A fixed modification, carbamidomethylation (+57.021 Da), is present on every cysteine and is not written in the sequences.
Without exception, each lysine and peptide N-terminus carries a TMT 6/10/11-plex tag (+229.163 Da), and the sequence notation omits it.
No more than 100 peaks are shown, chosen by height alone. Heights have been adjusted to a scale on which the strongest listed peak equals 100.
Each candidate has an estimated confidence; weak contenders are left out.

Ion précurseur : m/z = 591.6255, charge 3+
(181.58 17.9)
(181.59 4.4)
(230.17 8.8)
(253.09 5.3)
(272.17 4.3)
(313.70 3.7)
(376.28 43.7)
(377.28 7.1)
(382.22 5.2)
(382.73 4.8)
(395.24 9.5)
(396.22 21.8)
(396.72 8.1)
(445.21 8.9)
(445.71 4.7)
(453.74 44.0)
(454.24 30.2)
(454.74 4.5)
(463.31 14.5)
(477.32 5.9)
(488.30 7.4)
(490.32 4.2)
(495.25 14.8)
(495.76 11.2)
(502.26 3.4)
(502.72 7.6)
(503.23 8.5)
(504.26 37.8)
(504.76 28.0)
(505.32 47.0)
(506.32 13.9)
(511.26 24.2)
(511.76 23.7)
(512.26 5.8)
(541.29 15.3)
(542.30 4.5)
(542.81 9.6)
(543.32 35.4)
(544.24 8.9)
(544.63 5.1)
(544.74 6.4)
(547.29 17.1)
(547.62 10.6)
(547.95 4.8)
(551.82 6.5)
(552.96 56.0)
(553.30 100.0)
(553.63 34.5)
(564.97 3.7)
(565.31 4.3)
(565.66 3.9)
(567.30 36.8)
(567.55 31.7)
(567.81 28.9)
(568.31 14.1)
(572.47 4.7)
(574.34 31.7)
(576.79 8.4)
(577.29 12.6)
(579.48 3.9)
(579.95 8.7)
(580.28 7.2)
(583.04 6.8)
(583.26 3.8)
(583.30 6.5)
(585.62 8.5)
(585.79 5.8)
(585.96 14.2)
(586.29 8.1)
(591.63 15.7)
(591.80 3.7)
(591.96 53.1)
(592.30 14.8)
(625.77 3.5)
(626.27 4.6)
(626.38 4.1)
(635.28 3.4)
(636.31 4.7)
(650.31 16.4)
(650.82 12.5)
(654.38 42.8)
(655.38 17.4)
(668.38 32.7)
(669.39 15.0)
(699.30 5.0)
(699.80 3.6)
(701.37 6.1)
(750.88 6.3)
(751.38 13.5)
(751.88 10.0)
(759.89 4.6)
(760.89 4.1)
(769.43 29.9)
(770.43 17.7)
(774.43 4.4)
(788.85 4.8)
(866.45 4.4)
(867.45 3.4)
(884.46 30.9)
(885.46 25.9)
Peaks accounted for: 376.28: y(1) +K | 505.32: y(2) +E | 668.38: y(3) +Y | 769.43: y(4) +T | 884.46: y(5) +D | 511.26: y(6) 2+ +H | 445.21: b(5) 2+ | 502.72: b(6) 2+ +D | 699.30: b(9) 2+ +TYE | 866.45: y(5)-H2O | 502.26: y(6)-H2O 2+ | 541.29: b(3)-H3PO4 | 654.38: b(4)-H3PO4 | 396.22: b(5)-H3PO4 2+ | 453.74: b(6)-H3PO4 2+ | 504.26: b(7)-H3PO4 2+ | 544.24: b(7)-H2O 2+ | 585.79: b(8)-H3PO4 2+ | 625.77: b(8)-H2O 2+ | 650.31: b(9)-H3PO4 2+ | 585.62: prec-H2O 3+ | 585.96: prec-NH3 3+ | 591.63: prec 3+ | 253.09: internal HD | 230.17: cleaved tag | 377.28: y(1) isotope | 396.72: b(5)-H3PO4 2+ isotope | 445.71: b(5) 2+ isotope | 454.24: b(6)-H3PO4 2+ isotope | 454.74: b(6)-H3PO4 2+ 2nd isotope | 503.23: b(6) 2+ isotope | 504.76: b(7)-H3PO4 2+ isotope | 506.32: y(2) isotope | 511.76: y(6) 2+ isotope | 512.26: y(6) 2+ 2nd isotope | 542.30: b(3)-H3PO4 isotope | 544.74: b(7)-H2O 2+ isotope | 586.29: prec-NH3 3+ isotope | 626.27: b(8)-H2O 2+ isotope | 650.82: b(9)-H3PO4 2+ isotope | 655.38: b(4)-H3PO4 isotope | 669.39: y(3) isotope | 699.80: b(9) 2+ isotope | 770.43: y(4) isotope | 867.45: y(5)-H2O isotope | 885.46: y(5) isotope
Top hit: QNS(ph)IHDTYEK - very high
Mods: phosphorylation on S3; Molecular formula: C68[13C]8H120N17[15N]2O27P; Calculated monoisotopic mass: 1771.8548 Da; Backbone bonds with an ion: 6 of 9; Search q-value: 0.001; Protein match: Histone-arginine methyltransferase CARM1, putative (PF3D7_0811500, A0A5K1K956); Species: Plasmodium falciparum; Precursor neutral mass: 1771.855 Da; Order not fixed by the main ion series: Q1-I4

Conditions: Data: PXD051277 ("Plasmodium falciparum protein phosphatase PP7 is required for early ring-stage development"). The sample was prepared from Plasmodium falciparum 3D7. The proteins had been digested by trypsin. Setup: Orbitrap Eclipse, CID.